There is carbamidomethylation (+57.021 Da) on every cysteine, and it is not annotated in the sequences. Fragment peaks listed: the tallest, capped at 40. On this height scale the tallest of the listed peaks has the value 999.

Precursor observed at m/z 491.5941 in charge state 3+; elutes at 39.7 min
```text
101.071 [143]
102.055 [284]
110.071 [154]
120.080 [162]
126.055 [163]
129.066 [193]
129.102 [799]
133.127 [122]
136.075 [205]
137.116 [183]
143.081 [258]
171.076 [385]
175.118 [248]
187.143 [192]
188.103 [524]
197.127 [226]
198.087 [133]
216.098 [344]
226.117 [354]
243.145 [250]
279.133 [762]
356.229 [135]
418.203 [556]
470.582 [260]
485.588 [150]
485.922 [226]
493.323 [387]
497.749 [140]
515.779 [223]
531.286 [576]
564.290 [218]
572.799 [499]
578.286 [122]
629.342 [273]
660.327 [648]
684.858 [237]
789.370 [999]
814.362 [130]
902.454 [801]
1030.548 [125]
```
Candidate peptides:
1) NTINKLEELNER	0.99
Modifications: none | Chemical formula: C61H105N19O23 | Theoretical neutral mass: 1471.7631 Da | Precursor mass error: -1.8 ppm | Order not shown by the fragments: N1-T2, N10-E11
Peak identities: 102.055 immonium E; 175.118 y1; 188.103 a2; 198.087 b2-H2O; 216.098 b2; 243.145 internal NK; 356.229 internal INK; 418.203 y3; 485.588 parent-H2O+++; 485.922 parent-NH3+++; 515.779 y8++; 531.286 y4; 564.290 y9-NH3++; 572.799 y9++; 629.342 y10++; 660.327 y5; 789.370 y6; 902.454 y7; 1030.548 y8

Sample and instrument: Taxonomy: Homo sapiens. Sample conditions: extract: whole proteome; method: triplex SILAC (light/medium/heavy), basic reversed-phase fractionation, Q Exactive; silac mix: light lenalidomide 1 uM, medium lenalidomide 10 uM, heavy DMSO; fraction: 15. The protein sample was treated with trypsin for digestion. Spectra were acquired by HCD fragmentation.